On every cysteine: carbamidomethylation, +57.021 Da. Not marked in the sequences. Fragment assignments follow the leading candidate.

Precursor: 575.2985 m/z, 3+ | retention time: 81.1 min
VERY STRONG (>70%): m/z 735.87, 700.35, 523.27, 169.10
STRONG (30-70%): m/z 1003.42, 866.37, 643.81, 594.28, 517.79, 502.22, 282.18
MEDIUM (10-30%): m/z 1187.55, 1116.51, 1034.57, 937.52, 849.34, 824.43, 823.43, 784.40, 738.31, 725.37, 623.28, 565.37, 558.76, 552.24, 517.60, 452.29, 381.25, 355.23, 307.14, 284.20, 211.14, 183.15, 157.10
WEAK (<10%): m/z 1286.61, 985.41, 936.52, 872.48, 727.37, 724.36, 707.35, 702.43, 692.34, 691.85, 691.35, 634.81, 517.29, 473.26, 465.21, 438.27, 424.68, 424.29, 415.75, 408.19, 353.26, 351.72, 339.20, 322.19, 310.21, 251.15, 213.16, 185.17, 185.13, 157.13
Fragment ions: y2 = 307.14; y3 = 408.19; y4 = 465.21; y5 = 552.24; y6 = 623.28; y7 = 738.31; y8 = 866.37; y9 = 1003.42; y9^2+ = 502.22; y10 = 1116.51; y10^2+ = 558.76; y11 = 1187.55; y11^2+ = 594.28; y12 = 1286.61; y12^2+ = 643.81; y13^2+ = 700.35; y14^2+ = 735.87; y15^2+ = 784.40; y15^3+ = 523.27; b2 = 157.10; b5 = 438.27; y8-NH3 = 849.34; y8-H2O^2+ = 424.68; y9-H2O = 985.41; y12-H2O^2+ = 634.81; y13-H2O^2+ = 691.35; int. AL-CO = 157.13; int. PA = 169.10; int. AL = 185.13; int. LV-CO = 185.17; int. LV = 213.16; int. IH = 251.15; int. PAL = 282.18; int. ALV = 284.20; int. AIH = 322.19; int. ALVA = 355.23; int. VPAL = 381.25; int. PALVA = 452.29; int. PALVAI = 565.37; y13-H2O^2+ M+1 = 691.85
Possible sequences:
* GVPALVAIHQDASGTCK | high, 99%
Modifications: only the fixed ones; Theoretical neutral mass: 1722.8723 Da; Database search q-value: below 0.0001; Precursor neutral mass: 1722.874 Da; Order not fixed by the main ion series: G1-V2, C16-K17

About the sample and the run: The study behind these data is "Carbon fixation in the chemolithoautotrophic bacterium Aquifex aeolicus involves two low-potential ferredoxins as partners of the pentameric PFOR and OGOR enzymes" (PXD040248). The biological source of the sample is Aquifex aeolicus. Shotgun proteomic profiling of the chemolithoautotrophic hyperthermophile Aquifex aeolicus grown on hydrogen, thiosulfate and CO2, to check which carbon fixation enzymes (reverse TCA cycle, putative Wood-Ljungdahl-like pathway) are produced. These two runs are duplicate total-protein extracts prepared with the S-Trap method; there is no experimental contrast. Conditions of this sample: strain: VF5; material: cells; medium: SME mineral medium with thiosulfate under H2/CO2; time: late exponential phase; extract: total protein extract (5% SDS), S-Trap digestion. Proteins were digested with trypsin. The fragmentation method was HCD, and the measurements were made on Q Exactive.